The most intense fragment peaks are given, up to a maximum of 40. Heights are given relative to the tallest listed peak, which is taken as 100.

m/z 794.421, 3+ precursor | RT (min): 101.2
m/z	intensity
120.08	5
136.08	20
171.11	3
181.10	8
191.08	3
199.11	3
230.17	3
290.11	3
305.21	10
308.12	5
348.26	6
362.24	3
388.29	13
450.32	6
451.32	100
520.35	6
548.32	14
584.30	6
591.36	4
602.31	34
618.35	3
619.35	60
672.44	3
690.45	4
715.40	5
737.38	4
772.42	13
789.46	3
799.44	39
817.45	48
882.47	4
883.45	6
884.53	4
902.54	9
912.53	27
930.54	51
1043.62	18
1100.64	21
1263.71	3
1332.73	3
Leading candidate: (tmtpro)-GWAPTLIGYSMQGLC(triox)K(tmtpro)
P(correct): 90%
Alternatives: nothing close
Calculated mass: 2380.2416 Da
Explained intensity: 89%
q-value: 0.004
Protein's organism: Rattus norvegicus
Neutral mass: 2380.241 Da
Order not shown by the fragments: P4-T5, S10-Q12
Ions assigned: 136.08: immonium Y | 171.11: int(IG) | 181.10: int(PT-H2O) | 199.11: int(PT) | 290.11: int(GYS-H2O) | 305.21: whole tag | 308.12: int(GYS) | 362.24: b1 | 451.32: y1 | 548.32: b2 | 584.30: y2-H2O | 591.36: a3 | 602.31: y2 | 619.35: b3 | 715.40: y3 | 772.42: y4 | 789.46: a5 | 799.44: b5-H2O | 817.45: b5 | 883.45: y5-NH3 | 902.54: a6 | 912.53: b6-H2O | 930.54: b6 | 1043.62: b7 | 1100.64: b8 | 1263.71: b9 | 1332.73: b10-H2O

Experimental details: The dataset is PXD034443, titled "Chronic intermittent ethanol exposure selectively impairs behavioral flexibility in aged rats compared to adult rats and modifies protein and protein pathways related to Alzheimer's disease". The sample was obtained from Rattus norvegicus. Protease: trypsin. These spectra were measured on Q Exactive HF.